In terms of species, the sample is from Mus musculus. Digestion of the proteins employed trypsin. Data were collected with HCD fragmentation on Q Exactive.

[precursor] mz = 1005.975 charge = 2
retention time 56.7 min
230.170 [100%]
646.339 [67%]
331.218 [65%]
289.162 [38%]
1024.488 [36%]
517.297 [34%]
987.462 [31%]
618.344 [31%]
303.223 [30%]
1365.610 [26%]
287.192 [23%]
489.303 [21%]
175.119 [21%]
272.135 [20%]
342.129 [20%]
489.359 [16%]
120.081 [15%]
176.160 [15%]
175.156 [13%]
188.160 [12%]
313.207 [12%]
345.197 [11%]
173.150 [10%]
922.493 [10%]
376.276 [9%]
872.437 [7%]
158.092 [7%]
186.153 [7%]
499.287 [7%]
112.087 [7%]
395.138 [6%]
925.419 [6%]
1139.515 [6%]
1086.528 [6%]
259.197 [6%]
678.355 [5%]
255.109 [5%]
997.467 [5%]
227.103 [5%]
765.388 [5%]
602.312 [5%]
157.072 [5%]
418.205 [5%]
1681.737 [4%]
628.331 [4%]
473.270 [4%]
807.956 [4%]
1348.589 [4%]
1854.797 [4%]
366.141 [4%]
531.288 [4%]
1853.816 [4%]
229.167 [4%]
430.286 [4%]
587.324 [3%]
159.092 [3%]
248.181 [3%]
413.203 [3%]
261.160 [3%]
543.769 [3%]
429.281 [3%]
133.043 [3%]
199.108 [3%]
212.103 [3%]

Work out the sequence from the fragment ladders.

The precursor m/z of 1005.975 at charge 2+ translates to a neutral mass of 2009.935 Da.

The y ladder begins at 19.018 (water plus a proton) and is read from the C-terminus:
y1 175.119: +156.101 = R
y2 289.162: +114.043 = N
y3 418.205: +129.043 = E
y4 531.288: +113.083 = L/I
y5 678.355: +147.067 = F
y6 765.388: +87.033 = S
y7 925.419: +160.031 = C(+57.02)
y8 1024.488: +99.069 = V
y9 1139.515: +115.027 = D
y11 1365.610: +226.095 = possibly E + P (order not shown)
What remains between the final y ion and the whole peptide (MH+)? 645.33 = an unresolved gap

Starting from a proton (1.007), the b series reads from the N-terminus:
b1 331.218: +330.211 = T with the terminal +229.16
b2 517.297: +186.079 = W
b3 646.339: +129.042 = E
b5 872.437: +226.098 = possibly E + P (order not shown)
b6 987.462: +115.025 = D
b7 1086.528: +99.066 = V

These steps get as far as [+229.1629]-TWE<gap 226.098>DVC[+57.0215]SFLENR, leaving the gaps open. Mass does not tell L from I, so L stands for either.

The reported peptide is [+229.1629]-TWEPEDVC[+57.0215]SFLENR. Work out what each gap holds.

226.098 = PE (calculated 226.095)
Calculated mass 2009.936 Da; observed 2009.935 Da.

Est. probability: 99%
Annotation: R-NH3 immonium 112.087; F immonium 120.081; C(cam) immonium 133.043; y1-NH3 158.092; W immonium 159.092; y1 175.119; int(EP-CO) 199.108; int(EP) 227.103; whole tag 230.170; int(FL) 261.160; y2-NH3 272.135; y2 289.162; a1 303.223; b1 331.218; int(PED) 342.129; int(C[+57.0215]SF) 395.138; y3 418.205; a2 489.303; b2-H2O 499.287; b2 517.297; y4 531.288; a3 618.344; b3-H2O 628.331; b3 646.339; y5 678.355; y6 765.388; b5 872.437; y7 925.419; b6 987.462; p-NH3^2+ 997.467; y8 1024.488; b7 1086.528; y9 1139.515; y11-NH3 1348.589; y11 1365.610